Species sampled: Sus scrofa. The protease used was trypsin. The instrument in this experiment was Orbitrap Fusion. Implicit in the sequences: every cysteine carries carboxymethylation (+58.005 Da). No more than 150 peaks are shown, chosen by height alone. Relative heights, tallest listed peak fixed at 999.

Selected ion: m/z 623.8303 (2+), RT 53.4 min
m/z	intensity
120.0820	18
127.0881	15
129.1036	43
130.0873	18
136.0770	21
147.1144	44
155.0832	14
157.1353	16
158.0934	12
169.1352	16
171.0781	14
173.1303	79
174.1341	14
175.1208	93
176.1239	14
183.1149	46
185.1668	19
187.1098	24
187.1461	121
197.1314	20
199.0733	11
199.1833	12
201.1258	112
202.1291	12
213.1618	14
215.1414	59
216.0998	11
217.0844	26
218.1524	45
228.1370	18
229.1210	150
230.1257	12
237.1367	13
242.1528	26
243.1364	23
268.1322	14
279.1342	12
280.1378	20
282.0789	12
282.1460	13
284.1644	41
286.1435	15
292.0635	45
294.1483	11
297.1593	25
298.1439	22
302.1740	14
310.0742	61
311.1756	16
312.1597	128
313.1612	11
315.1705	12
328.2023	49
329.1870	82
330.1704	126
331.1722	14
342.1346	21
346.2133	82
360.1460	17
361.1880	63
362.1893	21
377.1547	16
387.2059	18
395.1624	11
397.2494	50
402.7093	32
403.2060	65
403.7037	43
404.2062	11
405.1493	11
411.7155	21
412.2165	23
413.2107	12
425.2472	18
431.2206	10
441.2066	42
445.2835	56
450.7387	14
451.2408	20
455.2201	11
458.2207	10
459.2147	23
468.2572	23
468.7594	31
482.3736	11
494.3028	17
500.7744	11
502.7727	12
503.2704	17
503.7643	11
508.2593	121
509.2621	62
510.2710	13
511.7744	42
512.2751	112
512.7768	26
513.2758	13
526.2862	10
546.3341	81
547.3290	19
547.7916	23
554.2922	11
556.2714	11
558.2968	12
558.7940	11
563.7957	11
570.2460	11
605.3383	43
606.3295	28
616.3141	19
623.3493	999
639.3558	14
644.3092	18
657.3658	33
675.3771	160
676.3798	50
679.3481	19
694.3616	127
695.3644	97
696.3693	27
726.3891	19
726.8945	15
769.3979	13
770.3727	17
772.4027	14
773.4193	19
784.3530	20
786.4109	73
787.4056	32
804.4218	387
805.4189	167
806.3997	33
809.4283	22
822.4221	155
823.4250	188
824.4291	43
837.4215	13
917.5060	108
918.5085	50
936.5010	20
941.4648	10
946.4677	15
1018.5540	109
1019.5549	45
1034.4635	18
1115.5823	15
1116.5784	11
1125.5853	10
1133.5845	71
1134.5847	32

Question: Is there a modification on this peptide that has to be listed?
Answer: No, nothing to report.

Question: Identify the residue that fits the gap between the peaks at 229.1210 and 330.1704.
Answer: Observed difference: 101.0494. Matching residue: threonine (T). Residue mass: 101.0477.

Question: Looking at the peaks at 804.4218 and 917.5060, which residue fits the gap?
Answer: The peaks are 113.0842 apart, matching leucine or isoleucine (L/I) with residue mass 113.0841.

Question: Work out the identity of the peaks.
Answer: 129.1036 y1-H2O; 130.0873 y1-NH3; 147.1144 y1; 187.1461 internal TL-CO; 197.1314 internal TL-H2O; 199.0733 internal DT-H2O; 201.1258 a2; 202.1291 a2 13C; 215.1414 internal TL; 217.0844 internal DT; 218.1524 y2; 228.1370 internal VQ; 229.1210 b2; 230.1257 b2 13C; 243.1364 internal LE; 302.1740 a3; 312.1597 b3-H2O; 313.1612 b3-H2O 13C; 328.2023 y3-H2O; 329.1870 y3-NH3; 330.1704 b3; 331.1722 b3 13C; 342.1346 internal EET-H2O; 346.2133 y3; 360.1460 internal EET; 402.7093 y7++; 425.2472 b4-H2O; 445.2835 y4; 450.7387 y8-NH3++; 459.2147 internal DTLE; 500.7744 y9-H2O++; 546.3341 y5; 554.2922 b5-H2O; 657.3658 y6-H2O; 675.3771 y6; 676.3798 y6 13C; 786.4109 y7-H2O; 804.4218 y7; 805.4189 y7 13C; 917.5060 y8; 918.5085 y8 13C; 1018.5540 y9; 1019.5549 y9 13C; 1115.5823 y10-H2O; 1116.5784 y10-H2O 13C; 1133.5845 y10; 1134.5847 y10 13C

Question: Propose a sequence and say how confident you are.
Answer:
- LDTLEETVQAK	99%

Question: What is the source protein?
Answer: Coronin (A0A4X1U2N8), residues 501 to 511 (not unique: other genes encoding it, 3).

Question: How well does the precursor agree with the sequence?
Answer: The error is +0.6 ppm relative to the theoretical m/z of 623.8299.